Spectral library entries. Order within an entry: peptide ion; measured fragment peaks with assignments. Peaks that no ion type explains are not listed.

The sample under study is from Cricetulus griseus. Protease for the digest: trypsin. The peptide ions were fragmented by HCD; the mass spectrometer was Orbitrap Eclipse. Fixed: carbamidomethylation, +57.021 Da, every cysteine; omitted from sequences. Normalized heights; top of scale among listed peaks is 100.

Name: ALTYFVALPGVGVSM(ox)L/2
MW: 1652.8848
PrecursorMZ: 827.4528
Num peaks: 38
136.0756 5 Imm-Y
157.1333 4 a2
185.1283 5 b2
215.1390 4 y2-CH4SO
235.0747 10 int SM(ox)
265.1185 3 int TY
268.1659 9 b3-H2O
279.1374 9 y2
286.1763 7 b3
302.1714 3 y3-CH4SO
311.1387 3 int YF
311.1713 5 int PGVG
366.1697 13 y3
410.2076 3 int YFV
410.2404 10 int PGVGV
412.1862 4 int TYF
431.2295 5 b4-H2O
458.2617 3 y5-CH4SO
481.2448 3 int YFVA
497.2737 5 int PGVGVS
504.2478 3 y5-H2O
511.2551 3 int TYFV
522.2599 5 y5
578.2985 4 b5-H2O
596.3091 5 b5
677.3667 8 b6-H2O
695.3776 7 b6
711.4042 21 y8-CH4SO
738.4228 3 a7
748.4036 14 b7-H2O
757.3918 6 y8-H2O
766.4128 13 b7
775.4022 100 y8
824.4901 3 y9-CH4SO
861.4865 6 b8-H2O
879.4972 7 b8
888.4844 14 y9
959.5239 3 y10
Assignment confidence: 99%